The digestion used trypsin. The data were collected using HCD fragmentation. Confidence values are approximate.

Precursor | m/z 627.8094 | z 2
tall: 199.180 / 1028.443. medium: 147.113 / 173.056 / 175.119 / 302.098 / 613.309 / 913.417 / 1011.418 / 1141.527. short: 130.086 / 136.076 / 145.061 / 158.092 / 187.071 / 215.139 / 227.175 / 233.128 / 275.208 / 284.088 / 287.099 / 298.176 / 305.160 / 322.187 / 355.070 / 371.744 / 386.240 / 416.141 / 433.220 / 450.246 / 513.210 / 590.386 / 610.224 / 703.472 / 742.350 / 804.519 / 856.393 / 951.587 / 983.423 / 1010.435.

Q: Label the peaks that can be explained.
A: 175.119 is y1; 322.187 is y2; 450.246 is y3; 613.309 is y4; 742.350 is y5; 856.393 is y6; 913.417 is y7; 1028.443 is y8; 1141.527 is y9; 227.175 is b2; 158.092 is y1-NH3; 305.160 is y2-NH3; 433.220 is y3-NH3; 1010.435 is y8-H2O; 1011.418 is y8-NH3; 199.180 is a2; 145.061 is internal N[Deamidated]G-CO; 173.056 is internal N[Deamidated]G; 287.099 is internal N[Deamidated]GN; 416.141 is internal N[Deamidated]GNE; 136.076 is immonium Y

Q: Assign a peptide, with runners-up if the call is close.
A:
#1 LIN[Deamidated]GNEYQFR [near certain]

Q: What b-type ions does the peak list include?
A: b2.